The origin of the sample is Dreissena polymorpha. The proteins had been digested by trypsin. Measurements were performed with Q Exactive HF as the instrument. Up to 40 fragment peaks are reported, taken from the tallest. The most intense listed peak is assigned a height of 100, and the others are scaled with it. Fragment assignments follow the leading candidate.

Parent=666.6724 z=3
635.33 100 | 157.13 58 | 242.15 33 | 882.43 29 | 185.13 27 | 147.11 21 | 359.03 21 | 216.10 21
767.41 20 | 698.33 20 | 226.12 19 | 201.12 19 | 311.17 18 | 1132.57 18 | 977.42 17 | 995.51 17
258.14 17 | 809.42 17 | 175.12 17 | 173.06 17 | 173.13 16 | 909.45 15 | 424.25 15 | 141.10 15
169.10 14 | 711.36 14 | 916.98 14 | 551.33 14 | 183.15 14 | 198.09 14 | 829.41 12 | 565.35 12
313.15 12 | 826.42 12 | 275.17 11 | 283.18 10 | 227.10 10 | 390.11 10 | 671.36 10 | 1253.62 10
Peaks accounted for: {"y1 +K": 147.11, "y2 +Q": 275.17, "y6": 826.42, "b2 +AL": 185.13, "b3 +G": 242.15, "y2-NH3": 258.14, "y7-CH4SO": 909.45, "y11-CH4SO": 1253.62, "a2": 157.13, "int GAS-H2O": 198.09, "int GAS": 216.10, "int PAG": 226.12, "int PAGS": 313.15}
Rank 1: ALGASLPAGSSLM(+15.99)QM(+15.99)YLQK 90%
Modifications: oxidation on M13 and oxidation on M15
Theoretical neutral mass: 1996.9962 Da
Error: -0.4 ppm
Share of listed intensity explained: 35%
Protein match: Vitellogenin domain-containing protein (DPMN_192633, A0A9D4BFA6)
Residues: 834-852
Organism: Dreissena polymorpha
Order not shown by the fragments: A1-L2, A4-M13, Q14-L17